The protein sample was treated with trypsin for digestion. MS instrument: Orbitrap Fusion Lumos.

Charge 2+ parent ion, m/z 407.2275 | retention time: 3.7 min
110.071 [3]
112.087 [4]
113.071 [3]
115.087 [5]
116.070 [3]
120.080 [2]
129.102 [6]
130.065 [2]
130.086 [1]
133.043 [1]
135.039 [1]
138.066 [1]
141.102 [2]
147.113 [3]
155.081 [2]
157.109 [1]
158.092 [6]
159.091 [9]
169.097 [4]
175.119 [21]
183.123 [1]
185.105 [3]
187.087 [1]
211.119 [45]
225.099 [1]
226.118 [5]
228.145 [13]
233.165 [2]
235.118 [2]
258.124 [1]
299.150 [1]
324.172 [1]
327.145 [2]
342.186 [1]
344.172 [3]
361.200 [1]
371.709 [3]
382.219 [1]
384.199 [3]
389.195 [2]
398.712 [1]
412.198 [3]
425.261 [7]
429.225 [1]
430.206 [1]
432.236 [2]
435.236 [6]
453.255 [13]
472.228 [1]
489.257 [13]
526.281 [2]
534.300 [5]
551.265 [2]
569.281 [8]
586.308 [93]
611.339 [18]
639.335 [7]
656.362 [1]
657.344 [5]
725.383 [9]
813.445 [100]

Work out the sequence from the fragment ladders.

Precursor at m/z 407.2275 and 2+, hence neutral mass 812.440 Da.

y series from the C-terminal end, starting value H2O + H+ (19.018):
y1 175.119: +156.101 = R
y2 361.200: +186.081 = W
y3 432.236: +71.036 = A
y4 489.257: +57.021 = G
y5 586.308: +97.051 = P
What is left from the last y ion to MH+: 227.14 = a mass that would fit A + R, or L/I + N, or Q + V

We read the b series from the N-terminus, starting from a proton (1.007):
b2 228.145: +227.138 = a mass that would fit A + R, or L/I + N, or Q + V
b4 382.219: +154.074 = a mass that would fit G + P
b5 453.255: +71.036 = A
b6 639.335: +186.080 = W
Final b -> MH+ less water: 156.10 = R

That gives [227.138]PGAWR; these steps do not settle the rest.

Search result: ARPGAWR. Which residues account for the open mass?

Gap 227.138 -> AR (227.138)
Peptide mass: 812.441 Da (calculated).

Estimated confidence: 99%
Peak labels:
813.445: p
586.308: y5
211.119: b2-NH3
175.119: y1
611.339: a6
228.145: b2
489.257: y4
453.255: b5
725.383: y6-NH3
159.091: imm W
569.281: y5-NH3
425.261: a5
639.335: b6
158.092: y1-NH3
226.118: int PGA
112.087: imm R-NH3
344.172: y2-NH3
371.709: y6²⁺
412.198: int PGAW
155.081: int PG
432.236: y3
398.712: p-NH3²⁺
472.228: y4-NH3
157.109: y1-H2O
361.200: y2
258.124: int AW
382.219: b4